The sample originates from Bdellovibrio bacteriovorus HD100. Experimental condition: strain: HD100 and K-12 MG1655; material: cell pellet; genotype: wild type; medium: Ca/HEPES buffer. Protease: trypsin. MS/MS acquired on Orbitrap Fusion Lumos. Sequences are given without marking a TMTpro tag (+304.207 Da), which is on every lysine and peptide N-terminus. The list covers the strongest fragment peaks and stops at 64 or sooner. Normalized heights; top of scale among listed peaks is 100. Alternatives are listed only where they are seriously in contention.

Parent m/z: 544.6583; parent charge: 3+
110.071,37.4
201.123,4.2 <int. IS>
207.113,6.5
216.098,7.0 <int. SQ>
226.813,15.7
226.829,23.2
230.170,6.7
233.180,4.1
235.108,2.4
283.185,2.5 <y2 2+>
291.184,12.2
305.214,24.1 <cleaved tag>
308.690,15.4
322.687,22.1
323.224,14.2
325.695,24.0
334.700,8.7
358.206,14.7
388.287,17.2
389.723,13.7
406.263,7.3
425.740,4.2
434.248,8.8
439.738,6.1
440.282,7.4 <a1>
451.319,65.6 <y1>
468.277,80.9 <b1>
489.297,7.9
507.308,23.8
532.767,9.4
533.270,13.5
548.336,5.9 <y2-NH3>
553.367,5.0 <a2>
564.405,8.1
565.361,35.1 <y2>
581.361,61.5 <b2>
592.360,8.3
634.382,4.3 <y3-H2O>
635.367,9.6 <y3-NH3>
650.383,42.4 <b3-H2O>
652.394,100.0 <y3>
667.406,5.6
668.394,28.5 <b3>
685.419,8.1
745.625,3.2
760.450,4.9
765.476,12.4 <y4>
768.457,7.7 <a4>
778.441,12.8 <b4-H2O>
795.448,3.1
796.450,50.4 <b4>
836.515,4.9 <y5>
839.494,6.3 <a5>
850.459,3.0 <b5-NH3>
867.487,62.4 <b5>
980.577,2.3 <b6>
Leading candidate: YISQAISNK [99%]
Mods: only the fixed ones | Theoretical neutral mass: 1630.9540 Da | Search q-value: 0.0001 | Source protein: Lipopolysaccharide biosynthesis protein (rffA, Q6MLY2) | Residues whose order the peaks leave open: none